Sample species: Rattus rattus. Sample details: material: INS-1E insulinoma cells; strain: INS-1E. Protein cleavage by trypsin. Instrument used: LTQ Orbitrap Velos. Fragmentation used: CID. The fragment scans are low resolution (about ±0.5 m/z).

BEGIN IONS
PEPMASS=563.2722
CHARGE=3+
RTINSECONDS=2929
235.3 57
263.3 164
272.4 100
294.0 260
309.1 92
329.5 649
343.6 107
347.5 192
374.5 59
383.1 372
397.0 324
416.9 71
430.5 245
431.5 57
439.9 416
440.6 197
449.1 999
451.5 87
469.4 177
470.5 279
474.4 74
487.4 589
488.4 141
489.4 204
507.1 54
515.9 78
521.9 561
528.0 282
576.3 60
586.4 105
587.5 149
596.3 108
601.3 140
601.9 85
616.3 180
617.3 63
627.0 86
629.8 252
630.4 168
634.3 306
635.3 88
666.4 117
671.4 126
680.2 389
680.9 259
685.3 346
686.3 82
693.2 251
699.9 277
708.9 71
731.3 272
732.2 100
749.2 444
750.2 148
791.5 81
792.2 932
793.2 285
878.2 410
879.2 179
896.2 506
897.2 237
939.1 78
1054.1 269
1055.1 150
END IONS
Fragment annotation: 487.4 (y_5), 634.3 (y_6), 749.2 (y_7), 896.2 (y_8), 449.1 (y_8 2+), 693.2 (b_3), 792.2 (b_4), 939.1 (b_5), 528.0 (b_6 2+), 601.3 (b_7 2+), 629.8 (b_8 2+), 680.2 (b_9 2+), 708.9 (b_10 2+), 671.4 (b_9-H2O 2+), 699.9 (b_10-H2O 2+), 488.4 (y_5 isotope), 635.3 (y_6 isotope), 750.2 (y_7 isotope), 793.2 (b_4 isotope), 897.2 (y_8 isotope)
Top candidate: [iTRAQ8plex]-C[Carbamidomethyl]DP[Oxidation]VFDFGTGPR (moderate)